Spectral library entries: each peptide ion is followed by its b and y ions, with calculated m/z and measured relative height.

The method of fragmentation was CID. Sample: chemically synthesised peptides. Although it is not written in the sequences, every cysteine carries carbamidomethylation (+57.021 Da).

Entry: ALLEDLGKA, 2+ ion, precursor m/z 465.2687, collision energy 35
mass 185.128 | intensity 3601 | label b2
mass 218.150 | intensity 300 | label y2
mass 275.171 | intensity 1100 | label y3
mass 298.213 | intensity 1400 | label b3
mass 373.208 | intensity 2500 | label y7 2+
mass 388.255 | intensity 800 | label y4
mass 420.745 | intensity 6499 | label b8 2+
mass 427.255 | intensity 2900 | label b4
mass 429.750 | intensity 600 | label y8 2+
mass 503.282 | intensity 1300 | label y5
mass 542.282 | intensity 1000 | label b5
mass 632.325 | intensity 4099 | label y6
mass 655.366 | intensity 1500 | label b6
mass 712.388 | intensity 1100 | label b7
mass 745.409 | intensity 10000 | label y7
mass 840.483 | intensity 1600 | label b8
mass 858.493 | intensity 100 | label y8

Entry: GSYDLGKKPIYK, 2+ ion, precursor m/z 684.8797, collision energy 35
mass 308.124 | intensity 323 | label b3
mass 310.176 | intensity 3225 | label y2
mass 388.755 | intensity 323 | label y6 2+
mass 423.260 | intensity 2419 | label y3
mass 425.227 | intensity 323 | label b8 2+
mass 473.753 | intensity 4194 | label b9 2+
mass 520.313 | intensity 8389 | label y4
mass 530.295 | intensity 1290 | label b10 2+
mass 531.321 | intensity 2581 | label y9 2+
mass 536.235 | intensity 3386 | label b5
mass 593.257 | intensity 1774 | label b6
mass 611.827 | intensity 5322 | label b11 2+
mass 612.853 | intensity 4517 | label y10 2+
mass 648.408 | intensity 8066 | label y5
mass 656.369 | intensity 4355 | label y11 2+
mass 721.352 | intensity 1451 | label b7
mass 776.503 | intensity 2419 | label y6
mass 833.524 | intensity 10000 | label y7
mass 849.446 | intensity 5000 | label b8
mass 946.499 | intensity 4517 | label b9
mass 1059.583 | intensity 3386 | label b10
mass 1061.635 | intensity 1451 | label y9
mass 1222.647 | intensity 3064 | label b11
mass 1224.699 | intensity 484 | label y10

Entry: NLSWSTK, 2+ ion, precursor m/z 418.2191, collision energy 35
mass 228.134 | intensity 3301 | label b2
mass 315.166 | intensity 200 | label b3
mass 335.193 | intensity 200 | label y3
mass 361.198 | intensity 300 | label y6 2+
mass 521.272 | intensity 800 | label y4
mass 608.304 | intensity 10000 | label y5
mass 721.388 | intensity 200 | label y6